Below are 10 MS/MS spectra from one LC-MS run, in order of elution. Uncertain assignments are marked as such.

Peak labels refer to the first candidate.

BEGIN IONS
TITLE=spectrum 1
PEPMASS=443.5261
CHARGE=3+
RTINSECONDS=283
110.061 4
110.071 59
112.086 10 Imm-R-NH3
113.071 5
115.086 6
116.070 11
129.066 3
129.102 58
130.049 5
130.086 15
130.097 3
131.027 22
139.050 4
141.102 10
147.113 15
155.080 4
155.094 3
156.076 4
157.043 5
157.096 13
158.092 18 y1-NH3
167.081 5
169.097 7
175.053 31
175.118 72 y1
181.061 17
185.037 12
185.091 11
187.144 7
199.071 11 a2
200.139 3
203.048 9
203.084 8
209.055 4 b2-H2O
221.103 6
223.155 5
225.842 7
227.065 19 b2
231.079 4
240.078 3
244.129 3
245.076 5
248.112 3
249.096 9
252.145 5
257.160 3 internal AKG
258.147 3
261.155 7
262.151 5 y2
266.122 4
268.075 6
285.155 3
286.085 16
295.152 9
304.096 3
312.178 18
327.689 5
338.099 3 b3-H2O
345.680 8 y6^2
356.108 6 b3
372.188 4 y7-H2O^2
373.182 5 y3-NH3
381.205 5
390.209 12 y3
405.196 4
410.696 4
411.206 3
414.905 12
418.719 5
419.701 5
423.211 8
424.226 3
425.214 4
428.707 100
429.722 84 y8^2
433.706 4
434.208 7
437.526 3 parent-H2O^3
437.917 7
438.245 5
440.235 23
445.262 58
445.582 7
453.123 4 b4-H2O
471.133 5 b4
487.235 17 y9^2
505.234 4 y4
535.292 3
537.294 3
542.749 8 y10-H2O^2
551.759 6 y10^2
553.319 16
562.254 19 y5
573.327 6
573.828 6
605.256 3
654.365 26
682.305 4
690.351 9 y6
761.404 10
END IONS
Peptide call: ED[-18.0106]EDPAKGDQSR
Est. probability: 0.55
Alternatives: E[-18.0106]DEDPAKGDQSR (confidence 0.20); EDE[-18.0106]DPAKGDQSR (confidence 0.15)
Localization is not certain.
Protein: SWI/SNF complex subunit SMARCC1 (SMARCC1, Q92922)

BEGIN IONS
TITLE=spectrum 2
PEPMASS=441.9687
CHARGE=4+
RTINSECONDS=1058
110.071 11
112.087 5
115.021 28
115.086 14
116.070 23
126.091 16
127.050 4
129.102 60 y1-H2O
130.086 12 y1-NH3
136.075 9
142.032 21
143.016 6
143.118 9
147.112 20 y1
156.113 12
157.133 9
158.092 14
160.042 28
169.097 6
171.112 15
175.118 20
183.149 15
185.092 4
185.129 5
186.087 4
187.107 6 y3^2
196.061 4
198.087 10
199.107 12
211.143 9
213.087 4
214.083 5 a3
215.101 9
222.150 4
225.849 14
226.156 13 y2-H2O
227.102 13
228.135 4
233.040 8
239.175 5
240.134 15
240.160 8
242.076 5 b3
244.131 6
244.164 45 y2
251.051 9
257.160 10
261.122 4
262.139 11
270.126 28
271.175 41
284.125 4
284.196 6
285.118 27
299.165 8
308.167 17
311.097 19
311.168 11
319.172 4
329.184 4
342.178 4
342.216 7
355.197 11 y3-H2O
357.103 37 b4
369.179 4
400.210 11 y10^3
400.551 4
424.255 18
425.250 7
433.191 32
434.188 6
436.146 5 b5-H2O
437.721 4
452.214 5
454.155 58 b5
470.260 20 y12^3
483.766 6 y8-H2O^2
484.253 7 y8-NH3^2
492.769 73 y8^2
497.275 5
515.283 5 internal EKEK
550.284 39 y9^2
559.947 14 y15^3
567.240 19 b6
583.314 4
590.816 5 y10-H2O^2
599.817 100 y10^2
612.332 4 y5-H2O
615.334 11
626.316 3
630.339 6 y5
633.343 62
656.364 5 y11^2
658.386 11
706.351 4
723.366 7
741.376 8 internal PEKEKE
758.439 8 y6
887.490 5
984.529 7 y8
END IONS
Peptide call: SD[-18.0106]GDPIVDPEKEKEPK
Est. probability: 0.40
Alternatives: S[-18.0106]DGDPIVDPEKEKEPK (confidence 0.25); SDGD[-18.0106]PIVDPEKEKEPK (confidence 0.25)
Localization is not certain.
Protein: SWI/SNF complex subunit SMARCC2 (SMARCC2, Q8TAQ2)

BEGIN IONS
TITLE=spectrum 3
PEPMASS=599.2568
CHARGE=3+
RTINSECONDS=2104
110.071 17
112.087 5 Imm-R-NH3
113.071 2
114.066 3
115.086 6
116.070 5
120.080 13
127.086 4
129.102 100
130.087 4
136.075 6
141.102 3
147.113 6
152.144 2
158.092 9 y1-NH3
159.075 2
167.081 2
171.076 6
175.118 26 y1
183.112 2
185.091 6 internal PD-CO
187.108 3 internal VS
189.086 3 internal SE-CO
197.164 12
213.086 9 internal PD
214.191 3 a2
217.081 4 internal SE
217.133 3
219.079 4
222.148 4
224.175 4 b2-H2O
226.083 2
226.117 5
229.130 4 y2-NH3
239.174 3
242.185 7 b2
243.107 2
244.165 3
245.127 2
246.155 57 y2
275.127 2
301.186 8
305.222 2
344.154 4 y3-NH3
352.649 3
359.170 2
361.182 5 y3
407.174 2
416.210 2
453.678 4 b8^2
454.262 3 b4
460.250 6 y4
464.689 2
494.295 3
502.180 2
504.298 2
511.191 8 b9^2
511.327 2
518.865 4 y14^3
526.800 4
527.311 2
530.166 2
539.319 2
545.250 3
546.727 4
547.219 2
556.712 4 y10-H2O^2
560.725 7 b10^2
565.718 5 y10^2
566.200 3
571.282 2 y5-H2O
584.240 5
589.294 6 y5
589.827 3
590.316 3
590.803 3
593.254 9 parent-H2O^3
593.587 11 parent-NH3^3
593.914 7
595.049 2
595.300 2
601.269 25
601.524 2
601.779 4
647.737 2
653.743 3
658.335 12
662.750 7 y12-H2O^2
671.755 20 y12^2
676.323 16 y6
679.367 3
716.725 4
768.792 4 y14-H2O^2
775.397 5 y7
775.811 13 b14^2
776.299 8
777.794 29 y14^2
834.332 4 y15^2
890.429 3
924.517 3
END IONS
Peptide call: KIPDPDSDDVSEVDAR + a calcium ion in place of two protons (+37.947 Da) (site open)
Est. probability: 0.90
Alternatives: none in contention
Protein: SWI/SNF-related matrix-associated actin-dependent regulator of chromatin subfamily A member 4 (SMARCA4, P51532)

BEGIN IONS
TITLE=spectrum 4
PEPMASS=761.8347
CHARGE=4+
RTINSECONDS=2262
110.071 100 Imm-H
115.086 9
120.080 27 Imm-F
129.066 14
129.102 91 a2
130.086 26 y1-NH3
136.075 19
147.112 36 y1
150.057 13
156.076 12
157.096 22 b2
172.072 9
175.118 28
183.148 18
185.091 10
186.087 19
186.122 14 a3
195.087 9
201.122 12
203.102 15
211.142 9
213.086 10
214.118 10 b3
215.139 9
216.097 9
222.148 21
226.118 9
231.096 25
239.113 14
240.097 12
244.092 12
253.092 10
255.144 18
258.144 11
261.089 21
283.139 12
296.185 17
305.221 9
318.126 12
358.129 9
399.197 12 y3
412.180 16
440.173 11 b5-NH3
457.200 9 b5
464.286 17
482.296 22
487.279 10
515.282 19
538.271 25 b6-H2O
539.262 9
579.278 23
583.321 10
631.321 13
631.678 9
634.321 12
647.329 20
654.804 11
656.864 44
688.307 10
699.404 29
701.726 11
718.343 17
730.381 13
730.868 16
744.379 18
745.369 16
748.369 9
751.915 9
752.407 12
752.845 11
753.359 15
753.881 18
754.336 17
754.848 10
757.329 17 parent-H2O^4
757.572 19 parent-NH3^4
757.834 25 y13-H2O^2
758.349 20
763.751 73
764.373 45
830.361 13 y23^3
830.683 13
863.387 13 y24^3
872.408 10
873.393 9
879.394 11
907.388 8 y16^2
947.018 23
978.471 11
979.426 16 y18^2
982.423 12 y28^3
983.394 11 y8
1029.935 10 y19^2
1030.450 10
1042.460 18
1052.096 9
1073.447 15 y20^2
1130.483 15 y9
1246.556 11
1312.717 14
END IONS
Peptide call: VGGNEVTELSTGSSGHDSSLFEDKN[-17.0265]DHDK
Est. probability: 0.35
Alternatives: something unlisted (confidence 0.65)

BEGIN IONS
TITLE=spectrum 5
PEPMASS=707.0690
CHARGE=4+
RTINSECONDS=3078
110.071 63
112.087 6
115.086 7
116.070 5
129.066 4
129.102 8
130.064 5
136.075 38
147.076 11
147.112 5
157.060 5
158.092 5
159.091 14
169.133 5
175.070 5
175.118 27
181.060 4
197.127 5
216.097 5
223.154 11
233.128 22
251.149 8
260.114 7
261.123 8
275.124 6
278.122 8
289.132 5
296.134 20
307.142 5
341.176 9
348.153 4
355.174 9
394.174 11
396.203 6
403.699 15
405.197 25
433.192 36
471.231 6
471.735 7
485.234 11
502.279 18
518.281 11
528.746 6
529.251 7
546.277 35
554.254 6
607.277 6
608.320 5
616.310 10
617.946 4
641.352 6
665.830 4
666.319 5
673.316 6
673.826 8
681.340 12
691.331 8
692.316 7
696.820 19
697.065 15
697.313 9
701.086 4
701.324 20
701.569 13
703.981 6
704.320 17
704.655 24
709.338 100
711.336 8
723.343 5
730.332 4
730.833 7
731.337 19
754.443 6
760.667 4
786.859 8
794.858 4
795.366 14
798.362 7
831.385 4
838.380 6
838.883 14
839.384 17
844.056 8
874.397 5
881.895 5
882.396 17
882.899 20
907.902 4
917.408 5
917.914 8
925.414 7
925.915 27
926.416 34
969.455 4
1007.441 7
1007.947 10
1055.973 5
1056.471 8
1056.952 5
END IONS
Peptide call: unassigned

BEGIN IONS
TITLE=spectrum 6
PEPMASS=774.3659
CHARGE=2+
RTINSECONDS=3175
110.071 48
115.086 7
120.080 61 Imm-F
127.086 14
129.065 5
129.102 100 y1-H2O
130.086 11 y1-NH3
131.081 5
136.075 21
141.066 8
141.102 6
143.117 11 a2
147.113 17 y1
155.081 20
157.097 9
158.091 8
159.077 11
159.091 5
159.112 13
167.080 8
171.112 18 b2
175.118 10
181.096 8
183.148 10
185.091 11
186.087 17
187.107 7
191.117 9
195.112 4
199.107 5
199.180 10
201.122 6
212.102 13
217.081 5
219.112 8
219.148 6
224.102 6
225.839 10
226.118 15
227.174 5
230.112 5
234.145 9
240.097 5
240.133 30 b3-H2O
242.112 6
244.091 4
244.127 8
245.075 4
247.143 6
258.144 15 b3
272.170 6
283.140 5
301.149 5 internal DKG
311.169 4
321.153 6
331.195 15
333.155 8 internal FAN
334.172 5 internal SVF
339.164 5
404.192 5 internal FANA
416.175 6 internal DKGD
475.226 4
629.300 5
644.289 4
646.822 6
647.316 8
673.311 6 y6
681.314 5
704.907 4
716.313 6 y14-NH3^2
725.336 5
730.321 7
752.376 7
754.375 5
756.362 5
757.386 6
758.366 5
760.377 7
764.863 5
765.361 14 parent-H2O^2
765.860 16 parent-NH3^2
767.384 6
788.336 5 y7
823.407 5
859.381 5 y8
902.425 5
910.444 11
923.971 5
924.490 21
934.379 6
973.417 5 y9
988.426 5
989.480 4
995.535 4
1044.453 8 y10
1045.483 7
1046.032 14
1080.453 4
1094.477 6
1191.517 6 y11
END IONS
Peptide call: VASVFANADKGDDE[-18.0106]K
Est. probability: 0.45
Alternatives: VASVFANADKGD[-18.0106]DEK (confidence 0.20); VASVFANADKGDD[-18.0106]EK (confidence 0.20); something unlisted (confidence 0.15)
Localization is not certain.
Protein: Protein polybromo-1 (PBRM1, Q86U86)

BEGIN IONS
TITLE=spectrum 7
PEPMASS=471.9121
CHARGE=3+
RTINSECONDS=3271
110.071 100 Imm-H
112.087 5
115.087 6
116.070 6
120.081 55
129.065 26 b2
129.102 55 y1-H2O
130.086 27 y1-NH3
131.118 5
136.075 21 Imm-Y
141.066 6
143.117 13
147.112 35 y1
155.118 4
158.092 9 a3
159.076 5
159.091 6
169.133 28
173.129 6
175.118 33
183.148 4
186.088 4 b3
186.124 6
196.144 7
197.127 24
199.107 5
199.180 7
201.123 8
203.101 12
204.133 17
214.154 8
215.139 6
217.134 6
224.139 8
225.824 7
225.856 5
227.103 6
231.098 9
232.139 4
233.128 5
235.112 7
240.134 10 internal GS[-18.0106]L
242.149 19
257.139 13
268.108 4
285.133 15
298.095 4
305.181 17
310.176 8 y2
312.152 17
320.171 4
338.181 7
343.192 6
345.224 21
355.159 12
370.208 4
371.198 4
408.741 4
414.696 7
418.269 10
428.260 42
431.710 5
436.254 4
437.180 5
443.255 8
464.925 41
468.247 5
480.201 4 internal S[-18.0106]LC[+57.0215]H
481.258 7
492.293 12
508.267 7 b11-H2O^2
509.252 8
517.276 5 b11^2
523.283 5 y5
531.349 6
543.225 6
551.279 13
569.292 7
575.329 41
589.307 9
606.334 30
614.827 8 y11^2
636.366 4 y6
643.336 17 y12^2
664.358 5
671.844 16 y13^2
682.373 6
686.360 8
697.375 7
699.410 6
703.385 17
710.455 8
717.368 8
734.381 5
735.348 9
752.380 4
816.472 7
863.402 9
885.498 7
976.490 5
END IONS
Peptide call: AGGS[-18.0106]LC[+57.0215]HILAAAYK
Est. probability: 0.85
Alternatives: something unlisted (confidence 0.15)
Chemical formula: C63H100N18O17S; Calculated monoisotopic mass: 1412.7235 Da; Mass error: -6.3 ppm; Protein: SWI/SNF complex subunit SMARCC2 (SMARCC2, Q8TAQ2); Residues whose order the peaks leave open: S4-I8

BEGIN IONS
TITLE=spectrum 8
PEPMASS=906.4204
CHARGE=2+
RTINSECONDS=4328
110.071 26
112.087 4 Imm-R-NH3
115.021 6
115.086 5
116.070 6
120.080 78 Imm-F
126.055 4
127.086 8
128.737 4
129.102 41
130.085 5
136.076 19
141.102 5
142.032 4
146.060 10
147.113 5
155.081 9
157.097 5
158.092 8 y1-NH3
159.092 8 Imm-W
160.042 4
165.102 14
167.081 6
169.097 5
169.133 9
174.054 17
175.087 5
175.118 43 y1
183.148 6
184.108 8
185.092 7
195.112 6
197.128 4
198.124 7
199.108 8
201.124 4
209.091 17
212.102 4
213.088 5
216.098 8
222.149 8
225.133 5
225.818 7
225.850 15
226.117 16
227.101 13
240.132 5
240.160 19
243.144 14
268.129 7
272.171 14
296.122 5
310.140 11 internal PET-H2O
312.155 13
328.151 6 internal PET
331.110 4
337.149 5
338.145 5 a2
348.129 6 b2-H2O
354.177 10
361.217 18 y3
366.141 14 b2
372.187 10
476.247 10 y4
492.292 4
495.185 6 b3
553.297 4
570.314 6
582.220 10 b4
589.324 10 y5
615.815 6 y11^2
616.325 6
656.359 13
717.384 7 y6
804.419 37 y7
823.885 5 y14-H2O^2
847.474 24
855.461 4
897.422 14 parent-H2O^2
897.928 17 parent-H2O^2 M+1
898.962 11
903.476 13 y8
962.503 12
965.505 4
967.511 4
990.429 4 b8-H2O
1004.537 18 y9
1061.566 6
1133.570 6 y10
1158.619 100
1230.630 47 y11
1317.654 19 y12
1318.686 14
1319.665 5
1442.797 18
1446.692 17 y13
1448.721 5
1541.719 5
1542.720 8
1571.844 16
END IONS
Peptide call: FW[+31.9898]ESPETVSQLDSVR
Est. probability: 0.90
Alternatives: none in contention
Chemical formula: C79H118N20O29; Calculated monoisotopic mass: 1810.8374 Da; Mass error: -6.1 ppm; Protein: SWI/SNF complex subunit SMARCC1 (SMARCC1, Q92922); Residues whose order the peaks leave open: F1-W2, S13-V14

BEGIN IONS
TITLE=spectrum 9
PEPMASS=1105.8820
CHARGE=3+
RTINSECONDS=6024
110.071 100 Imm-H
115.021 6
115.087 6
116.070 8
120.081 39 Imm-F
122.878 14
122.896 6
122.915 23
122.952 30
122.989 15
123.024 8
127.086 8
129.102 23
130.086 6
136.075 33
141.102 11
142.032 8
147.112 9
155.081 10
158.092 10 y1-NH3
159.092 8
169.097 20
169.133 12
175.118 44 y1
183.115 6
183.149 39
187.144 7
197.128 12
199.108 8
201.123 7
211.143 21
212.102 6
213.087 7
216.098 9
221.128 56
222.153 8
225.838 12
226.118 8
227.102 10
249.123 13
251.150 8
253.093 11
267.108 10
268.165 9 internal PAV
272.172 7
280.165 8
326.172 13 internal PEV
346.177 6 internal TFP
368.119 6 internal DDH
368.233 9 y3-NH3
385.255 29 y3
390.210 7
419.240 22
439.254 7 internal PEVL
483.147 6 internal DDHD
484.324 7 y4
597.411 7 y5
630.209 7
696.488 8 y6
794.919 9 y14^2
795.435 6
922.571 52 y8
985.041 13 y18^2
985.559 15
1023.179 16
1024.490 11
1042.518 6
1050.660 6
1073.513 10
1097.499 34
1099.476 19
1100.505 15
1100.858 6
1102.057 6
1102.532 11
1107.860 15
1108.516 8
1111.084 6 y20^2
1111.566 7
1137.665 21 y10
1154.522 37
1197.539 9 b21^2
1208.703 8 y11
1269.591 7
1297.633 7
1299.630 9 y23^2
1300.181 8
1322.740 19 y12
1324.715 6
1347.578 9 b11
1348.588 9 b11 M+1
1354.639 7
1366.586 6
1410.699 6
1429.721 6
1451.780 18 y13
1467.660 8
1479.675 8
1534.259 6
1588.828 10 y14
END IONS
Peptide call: RTFPLCFDDHDPAVIHENASQPEVLVPIR
Est. probability: 0.99
Alternatives: none in contention
Chemical formula: C148H227N41O44S; Calculated monoisotopic mass: 3314.6506 Da; Mass error: -8.0 ppm; Protein: SWI/SNF-related matrix-associated actin-dependent regulator of chromatin subfamily B member 1 (SMARCB1, Q12824); Residues whose order the peaks leave open: R1-C6, F7-D9, H10-D11, P12-I15, S20-Q21, P22-E23, P27-I28

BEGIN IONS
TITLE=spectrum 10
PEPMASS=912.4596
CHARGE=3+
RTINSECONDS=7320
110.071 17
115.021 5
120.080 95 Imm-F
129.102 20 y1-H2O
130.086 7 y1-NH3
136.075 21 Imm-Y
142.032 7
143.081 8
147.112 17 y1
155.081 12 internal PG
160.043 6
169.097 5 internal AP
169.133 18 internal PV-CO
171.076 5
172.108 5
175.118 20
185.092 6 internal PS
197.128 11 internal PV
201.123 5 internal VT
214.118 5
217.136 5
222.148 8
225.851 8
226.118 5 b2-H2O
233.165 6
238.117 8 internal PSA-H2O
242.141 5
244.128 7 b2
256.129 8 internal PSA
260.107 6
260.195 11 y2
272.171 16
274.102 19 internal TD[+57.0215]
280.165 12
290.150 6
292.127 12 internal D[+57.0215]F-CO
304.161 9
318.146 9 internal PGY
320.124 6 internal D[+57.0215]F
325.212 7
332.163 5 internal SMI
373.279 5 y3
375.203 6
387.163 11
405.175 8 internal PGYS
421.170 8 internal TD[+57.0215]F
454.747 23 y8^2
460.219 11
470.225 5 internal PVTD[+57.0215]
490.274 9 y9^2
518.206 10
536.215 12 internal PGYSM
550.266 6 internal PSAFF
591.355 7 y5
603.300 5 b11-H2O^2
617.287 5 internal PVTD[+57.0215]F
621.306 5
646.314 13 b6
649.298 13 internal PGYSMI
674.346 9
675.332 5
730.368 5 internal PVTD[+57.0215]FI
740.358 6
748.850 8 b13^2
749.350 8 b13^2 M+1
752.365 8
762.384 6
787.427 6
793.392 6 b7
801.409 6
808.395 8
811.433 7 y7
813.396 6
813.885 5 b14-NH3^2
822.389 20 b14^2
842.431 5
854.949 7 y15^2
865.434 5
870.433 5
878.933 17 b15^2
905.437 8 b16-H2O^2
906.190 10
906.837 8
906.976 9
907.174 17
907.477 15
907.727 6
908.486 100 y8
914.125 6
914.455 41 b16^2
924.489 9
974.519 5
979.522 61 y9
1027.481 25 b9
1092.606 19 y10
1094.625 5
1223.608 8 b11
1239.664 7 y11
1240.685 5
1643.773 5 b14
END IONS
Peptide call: KDPSAFFSFPVTD[+57.0215]FIAPGYSMIIK
Est. probability: 0.75
Alternatives: something unlisted (confidence 0.25)

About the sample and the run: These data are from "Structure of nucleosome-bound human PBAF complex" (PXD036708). Taxonomy: Homo sapiens. Sample conditions: strain: Expi293F; material: purified recombinant PBAF complex bound to acetylated nucleosome; treatment: DSS cross-linking with ADP-BeF3. Protease: trypsin. MS instrument: Q Exactive | fragmentation: HCD.